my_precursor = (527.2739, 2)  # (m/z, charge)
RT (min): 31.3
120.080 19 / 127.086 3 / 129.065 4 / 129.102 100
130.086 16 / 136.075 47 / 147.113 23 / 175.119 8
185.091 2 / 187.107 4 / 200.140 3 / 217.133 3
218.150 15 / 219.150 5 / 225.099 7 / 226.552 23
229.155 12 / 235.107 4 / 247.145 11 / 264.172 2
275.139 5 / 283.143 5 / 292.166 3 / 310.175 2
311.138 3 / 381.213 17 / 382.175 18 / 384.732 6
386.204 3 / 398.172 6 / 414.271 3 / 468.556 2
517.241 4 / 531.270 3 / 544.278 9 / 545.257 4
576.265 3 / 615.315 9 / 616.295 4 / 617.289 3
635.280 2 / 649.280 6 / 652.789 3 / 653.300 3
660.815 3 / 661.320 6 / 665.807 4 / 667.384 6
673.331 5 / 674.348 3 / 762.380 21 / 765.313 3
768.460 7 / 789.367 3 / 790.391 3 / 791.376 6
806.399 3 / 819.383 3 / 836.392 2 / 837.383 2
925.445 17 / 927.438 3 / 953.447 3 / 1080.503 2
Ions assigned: 147.11 [y1] | 218.15 [y2] | 381.21 [y3] | 544.28 [y4] | 615.32 [y5] | 762.38 [y6] | 925.45 [y7] | 292.17 [b2] | 673.33 [b5] | 836.39 [b6] | 129.10 [y1-H2O] | 130.09 [y1-NH3] | 200.14 [y2-H2O] | 275.14 [b2-NH3] | 264.17 [a2] | 382.18 [internal YFA] | 398.17 [internal AYY] | 120.08 [immonium F] | 136.08 [immonium Y]
Peptide candidates:
#1 KYFAYYAK: 0.99
Modified residues: none
Error: +0.1 ppm
Organism: Fervidobacterium changbaicum
Neutral mass: 1052.533 Da
Residues the ladder does not order: none

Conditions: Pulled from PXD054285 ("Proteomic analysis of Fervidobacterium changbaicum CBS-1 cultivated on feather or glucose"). Sample species: Fervidobacterium changbaicum. Comparative shotgun proteomics of the thermophilic bacterium Fervidobacterium changbaicum CBS-1 grown anaerobically on chicken feather or glucose as sole carbon source. Cellular proteome and exoproteome were analysed to find enzymes involved in feather keratin degradation. Proteins were subjected to digestion with trypsin. Instrument | Orbitrap Exploris 480.